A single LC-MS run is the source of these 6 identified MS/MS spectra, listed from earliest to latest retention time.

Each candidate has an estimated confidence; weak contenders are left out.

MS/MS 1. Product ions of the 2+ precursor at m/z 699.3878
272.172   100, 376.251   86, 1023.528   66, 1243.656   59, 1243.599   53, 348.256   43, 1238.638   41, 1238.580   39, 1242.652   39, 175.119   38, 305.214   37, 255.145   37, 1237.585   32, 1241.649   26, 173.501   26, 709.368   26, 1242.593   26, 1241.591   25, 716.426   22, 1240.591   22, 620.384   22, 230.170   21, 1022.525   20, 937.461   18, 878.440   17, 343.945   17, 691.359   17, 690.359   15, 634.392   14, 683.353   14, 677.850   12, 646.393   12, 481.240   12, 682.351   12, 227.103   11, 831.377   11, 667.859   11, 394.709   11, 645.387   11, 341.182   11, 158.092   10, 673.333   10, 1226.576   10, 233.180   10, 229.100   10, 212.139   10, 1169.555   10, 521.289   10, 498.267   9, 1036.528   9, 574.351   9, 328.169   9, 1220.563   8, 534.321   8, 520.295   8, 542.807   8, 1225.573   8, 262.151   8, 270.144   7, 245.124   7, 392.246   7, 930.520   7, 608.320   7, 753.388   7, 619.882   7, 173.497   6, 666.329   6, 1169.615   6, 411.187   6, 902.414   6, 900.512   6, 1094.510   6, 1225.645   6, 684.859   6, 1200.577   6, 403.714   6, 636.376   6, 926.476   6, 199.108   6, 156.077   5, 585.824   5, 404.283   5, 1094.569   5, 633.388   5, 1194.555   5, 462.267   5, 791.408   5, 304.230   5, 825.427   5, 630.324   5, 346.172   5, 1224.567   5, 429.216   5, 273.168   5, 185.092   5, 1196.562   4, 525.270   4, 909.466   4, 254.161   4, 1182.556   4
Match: [TMTpro]-APTAAPSPEPR
How sure: 99%
Fragment matches:
| m/z | ion |
|---|---|
| 175.119 | y1 |
| 272.172 | y2 |
| 498.267 | y4 |
| 682.351 | y6 |
| 753.388 | y7 |
| 1022.525 | y10 |
| 376.251 | b1 |
| 574.351 | b3 |
| 645.387 | b4 |
| 716.426 | b5 |
| 900.512 | b7 |
| 158.092 | y1-NH3 |
| 254.161 | y2-H2O |
| 255.145 | y2-NH3 |
| 481.240 | y4-NH3 |
| 403.714 | y8-H2O²⁺ |
| 348.256 | a1 |
| 270.144 | int. PTA |
| 341.182 | int. PTAA |
| 411.187 | int. PSPE |
| 525.270 | int. PTAAPS |
| 305.214 | cleaved tag |

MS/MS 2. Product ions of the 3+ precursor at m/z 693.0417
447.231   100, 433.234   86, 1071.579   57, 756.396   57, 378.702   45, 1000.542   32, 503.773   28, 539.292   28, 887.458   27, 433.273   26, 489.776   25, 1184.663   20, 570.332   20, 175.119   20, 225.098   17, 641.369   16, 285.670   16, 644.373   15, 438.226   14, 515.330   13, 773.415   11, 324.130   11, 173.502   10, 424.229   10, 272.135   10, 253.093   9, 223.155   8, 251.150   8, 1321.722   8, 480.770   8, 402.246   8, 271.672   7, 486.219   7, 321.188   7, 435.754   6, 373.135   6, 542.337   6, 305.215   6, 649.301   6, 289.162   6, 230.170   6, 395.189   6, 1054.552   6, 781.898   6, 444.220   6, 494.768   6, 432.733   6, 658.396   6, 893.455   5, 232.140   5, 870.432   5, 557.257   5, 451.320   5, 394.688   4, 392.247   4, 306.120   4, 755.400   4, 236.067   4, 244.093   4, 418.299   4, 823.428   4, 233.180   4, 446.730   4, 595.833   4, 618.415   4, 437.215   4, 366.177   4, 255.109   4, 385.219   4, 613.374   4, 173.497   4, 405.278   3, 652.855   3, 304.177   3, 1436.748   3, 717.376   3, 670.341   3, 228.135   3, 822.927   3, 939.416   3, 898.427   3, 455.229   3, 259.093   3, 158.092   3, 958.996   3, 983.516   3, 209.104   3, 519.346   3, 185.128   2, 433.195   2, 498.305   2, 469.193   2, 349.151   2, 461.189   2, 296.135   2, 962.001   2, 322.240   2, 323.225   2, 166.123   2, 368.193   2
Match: [TMTpro]-QHADHLALNEEIINR
How sure: 99%
Fragment matches:
| m/z | ion |
|---|---|
| 175.119 | y1 |
| 289.162 | y2 |
| 402.246 | y3 |
| 515.330 | y4 |
| 644.373 | y5 |
| 773.415 | y6 |
| 887.458 | y7 |
| 1000.542 | y8 |
| 1071.579 | y9 |
| 1184.663 | y10 |
| 1321.722 | y11 |
| 1436.748 | y12 |
| 822.927 | y14²⁺ |
| 433.273 | b1 |
| 570.332 | b2 |
| 285.670 | b2²⁺ |
| 641.369 | b3 |
| 321.188 | b3²⁺ |
| 756.396 | b4 |
| 378.702 | b4²⁺ |
| 893.455 | b5 |
| 447.231 | b5²⁺ |
| 503.773 | b6²⁺ |
| 539.292 | b7²⁺ |
| 595.833 | b8²⁺ |
| 652.855 | b9²⁺ |
| 717.376 | b10²⁺ |
| 781.898 | b11²⁺ |
| 158.092 | y1-NH3 |
| 272.135 | y2-NH3 |
| 385.219 | y3-NH3 |
| 498.305 | y4-NH3 |
| 755.400 | y6-H2O |
| 870.432 | y7-NH3 |
| 983.516 | y8-NH3 |
| 1054.552 | y9-NH3 |
| 438.226 | b5-H2O²⁺ |
| 494.768 | b6-H2O²⁺ |
| 405.278 | a1 |
| 542.337 | a2 |
| 613.374 | a3 |
| 185.128 | int. LA |
| 209.104 | int. HA |
| 223.155 | int. HL-CO |
| 225.098 | int. DH-CO |
| 228.135 | int. LN |
| 244.093 | int. NE |
| 251.150 | int. HL |
| 253.093 | int. DH |
| 259.093 | int. EE |
| 324.130 | int. HAD |
| 366.177 | int. DHL |
| 373.135 | int. NEE |
| 437.215 | int. ADHL |
| 461.189 | int. HADH |
| 486.219 | int. LNEE |
| 305.215 | cleaved tag |
| 823.428 | y14²⁺ M+1 |

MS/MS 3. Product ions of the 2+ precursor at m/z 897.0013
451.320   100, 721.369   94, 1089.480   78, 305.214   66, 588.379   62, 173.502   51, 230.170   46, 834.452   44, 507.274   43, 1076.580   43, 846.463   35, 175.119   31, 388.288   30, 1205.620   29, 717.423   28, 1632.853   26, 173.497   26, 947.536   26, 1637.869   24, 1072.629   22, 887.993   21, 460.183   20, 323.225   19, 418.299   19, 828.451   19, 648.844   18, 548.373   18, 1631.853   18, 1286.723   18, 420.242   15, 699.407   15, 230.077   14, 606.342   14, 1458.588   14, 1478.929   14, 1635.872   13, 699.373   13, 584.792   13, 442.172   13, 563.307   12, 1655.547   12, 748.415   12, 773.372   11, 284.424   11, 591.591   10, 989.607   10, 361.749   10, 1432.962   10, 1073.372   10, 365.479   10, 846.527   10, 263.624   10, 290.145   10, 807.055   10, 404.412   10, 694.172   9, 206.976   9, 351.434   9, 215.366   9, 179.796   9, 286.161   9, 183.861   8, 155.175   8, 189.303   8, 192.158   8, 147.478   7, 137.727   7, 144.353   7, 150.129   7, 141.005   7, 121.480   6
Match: [TMTpro]-SDVDLLEEHK[TMTpro]
How sure: 99%
Fragment matches:
| m/z | ion |
|---|---|
| 451.320 | y1 |
| 588.379 | y2 |
| 717.423 | y3 |
| 846.463 | y4 |
| 1072.629 | y6 |
| 1286.723 | y8 |
| 507.274 | b2 |
| 606.342 | b3 |
| 721.369 | b4 |
| 834.452 | b5 |
| 947.536 | b6 |
| 1076.580 | b7 |
| 1205.620 | b8 |
| 699.407 | y3-H2O |
| 828.451 | y4-H2O |
| 887.993 | p-H2O²⁺ |
| 305.214 | cleaved tag |

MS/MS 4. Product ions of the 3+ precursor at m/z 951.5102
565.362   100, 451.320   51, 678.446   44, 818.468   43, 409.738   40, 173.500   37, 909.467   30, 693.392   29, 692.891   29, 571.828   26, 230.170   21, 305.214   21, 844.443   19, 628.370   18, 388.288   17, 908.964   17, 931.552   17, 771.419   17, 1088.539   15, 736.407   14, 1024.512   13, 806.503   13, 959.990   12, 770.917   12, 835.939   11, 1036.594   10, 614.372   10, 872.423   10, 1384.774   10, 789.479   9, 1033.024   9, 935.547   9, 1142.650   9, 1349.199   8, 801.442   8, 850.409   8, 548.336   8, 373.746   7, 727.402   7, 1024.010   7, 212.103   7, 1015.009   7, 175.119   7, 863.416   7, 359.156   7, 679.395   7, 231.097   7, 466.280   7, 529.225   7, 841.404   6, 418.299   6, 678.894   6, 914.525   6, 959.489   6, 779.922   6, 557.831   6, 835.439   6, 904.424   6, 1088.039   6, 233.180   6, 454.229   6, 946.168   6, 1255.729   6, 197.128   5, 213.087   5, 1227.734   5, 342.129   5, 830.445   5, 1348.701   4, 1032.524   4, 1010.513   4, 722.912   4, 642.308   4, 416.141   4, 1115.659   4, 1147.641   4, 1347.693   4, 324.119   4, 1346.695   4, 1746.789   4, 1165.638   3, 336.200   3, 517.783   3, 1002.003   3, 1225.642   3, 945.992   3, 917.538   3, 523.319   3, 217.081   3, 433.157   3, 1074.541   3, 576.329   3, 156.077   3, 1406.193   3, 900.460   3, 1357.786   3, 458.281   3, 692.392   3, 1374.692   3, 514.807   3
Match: [TMTpro]-IREDLPNLESSEETEQINK[TMTpro]
How sure: 99%
Fragment matches:
| m/z | ion |
|---|---|
| 451.320 | y1 |
| 565.362 | y2 |
| 678.446 | y3 |
| 806.503 | y4 |
| 935.547 | y5 |
| 1036.594 | y6 |
| 1165.638 | y7 |
| 418.299 | b1 |
| 818.468 | b4 |
| 409.738 | b4²⁺ |
| 931.552 | b5 |
| 466.280 | b5²⁺ |
| 514.807 | b6²⁺ |
| 1142.650 | b7 |
| 571.828 | b7²⁺ |
| 1255.729 | b8 |
| 628.370 | b8²⁺ |
| 1384.774 | b9 |
| 692.891 | b9²⁺ |
| 736.407 | b10²⁺ |
| 779.922 | b11²⁺ |
| 844.443 | b12²⁺ |
| 908.964 | b13²⁺ |
| 959.489 | b14²⁺ |
| 1024.010 | b15²⁺ |
| 1088.039 | b16²⁺ |
| 548.336 | y2-NH3 |
| 789.479 | y4-NH3 |
| 917.538 | y5-H2O |
| 801.442 | b4-NH3 |
| 914.525 | b5-NH3 |
| 727.402 | b10-H2O²⁺ |
| 770.917 | b11-H2O²⁺ |
| 835.439 | b12-H2O²⁺ |
| 900.460 | b13-NH3²⁺ |
| 1015.009 | b15-H2O²⁺ |
| 1227.734 | a8 |
| 212.103 | int. PN |
| 213.087 | int. ET-H2O |
| 217.081 | int. ES |
| 231.097 | int. ET |
| 359.156 | int. TEQ |
| 433.157 | int. ESSE |
| 454.229 | int. PNLE |
| 305.214 | cleaved tag |
| 693.392 | b9²⁺ M+1 |
| 771.419 | b11-H2O²⁺ M+1 |
| 835.939 | b12-H2O²⁺ M+1 |
| 909.467 | b13²⁺ M+1 |
| 959.990 | b14²⁺ M+1 |
| 1024.512 | b15²⁺ M+1 |
| 1088.539 | b16²⁺ M+1 |

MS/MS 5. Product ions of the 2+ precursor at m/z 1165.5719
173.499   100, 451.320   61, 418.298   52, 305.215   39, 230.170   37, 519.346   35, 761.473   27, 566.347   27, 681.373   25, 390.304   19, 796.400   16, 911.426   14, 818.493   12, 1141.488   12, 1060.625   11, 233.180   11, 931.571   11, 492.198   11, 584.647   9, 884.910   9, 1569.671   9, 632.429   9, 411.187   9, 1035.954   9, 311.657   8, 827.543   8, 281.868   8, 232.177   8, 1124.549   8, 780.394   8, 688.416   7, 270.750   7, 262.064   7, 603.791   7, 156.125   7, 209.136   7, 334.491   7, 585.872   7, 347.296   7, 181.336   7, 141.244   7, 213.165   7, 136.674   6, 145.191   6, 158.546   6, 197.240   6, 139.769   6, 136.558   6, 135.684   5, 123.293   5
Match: [TMTpro]-LTLEGLEEDDDDDDK[TMTpro]
How sure: 99%
Fragment matches:
| m/z | ion |
|---|---|
| 451.320 | y1 |
| 566.347 | y2 |
| 681.373 | y3 |
| 796.400 | y4 |
| 911.426 | y5 |
| 1141.488 | y7 |
| 1569.671 | y11 |
| 418.298 | b1 |
| 519.346 | b2 |
| 632.429 | b3 |
| 761.473 | b4 |
| 818.493 | b5 |
| 931.571 | b6 |
| 1060.625 | b7 |
| 390.304 | a1 |
| 305.215 | cleaved tag |

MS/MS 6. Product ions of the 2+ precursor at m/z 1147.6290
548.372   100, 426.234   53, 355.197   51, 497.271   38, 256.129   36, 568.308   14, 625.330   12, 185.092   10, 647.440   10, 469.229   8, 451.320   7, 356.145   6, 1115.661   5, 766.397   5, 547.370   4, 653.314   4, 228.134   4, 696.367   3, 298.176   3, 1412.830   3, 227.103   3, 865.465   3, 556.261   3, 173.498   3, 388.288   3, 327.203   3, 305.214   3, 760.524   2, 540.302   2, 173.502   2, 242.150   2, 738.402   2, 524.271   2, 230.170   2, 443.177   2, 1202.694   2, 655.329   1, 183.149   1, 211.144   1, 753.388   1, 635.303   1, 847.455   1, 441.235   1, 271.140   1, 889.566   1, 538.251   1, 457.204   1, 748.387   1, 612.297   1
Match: [Acetyl]-AAAVAAAGAGEPLSPEELVPK[TMTpro]
How sure: 99%
Fragment matches:
| m/z | ion |
|---|---|
| 451.320 | y1 |
| 548.372 | y2 |
| 647.440 | y3 |
| 760.524 | y4 |
| 889.566 | y5 |
| 1115.661 | y7 |
| 1202.694 | y8 |
| 1412.830 | y10 |
| 185.092 | b2 |
| 256.129 | b3 |
| 355.197 | b4 |
| 426.234 | b5 |
| 497.271 | b6 |
| 568.308 | b7 |
| 625.330 | b8 |
| 696.367 | b9 |
| 753.388 | b10 |
| 228.134 | a3 |
| 327.203 | a4 |
| 183.149 | int. PL-CO |
| 211.144 | int. PL |
| 227.103 | int. EP |
| 242.150 | int. AAV |
| 271.140 | int. AAAG |
| 298.176 | int. PLS |
| 356.145 | int. PEE |
| 443.177 | int. SPEE |
| 469.229 | int. PEEL |
| 524.271 | int. PLSPE |
| 653.314 | int. PLSPEE |
| 305.214 | cleaved tag |

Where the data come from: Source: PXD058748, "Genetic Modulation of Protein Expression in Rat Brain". Sample species: Rattus norvegicus. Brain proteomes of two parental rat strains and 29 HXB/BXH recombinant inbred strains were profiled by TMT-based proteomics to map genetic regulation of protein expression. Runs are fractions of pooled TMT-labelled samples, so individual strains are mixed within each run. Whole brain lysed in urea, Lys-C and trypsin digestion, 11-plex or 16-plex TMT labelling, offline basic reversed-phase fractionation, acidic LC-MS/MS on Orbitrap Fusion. The proteins underwent trypsin digestion. Note that the data were acquired on Orbitrap Fusion with HCD fragmentation.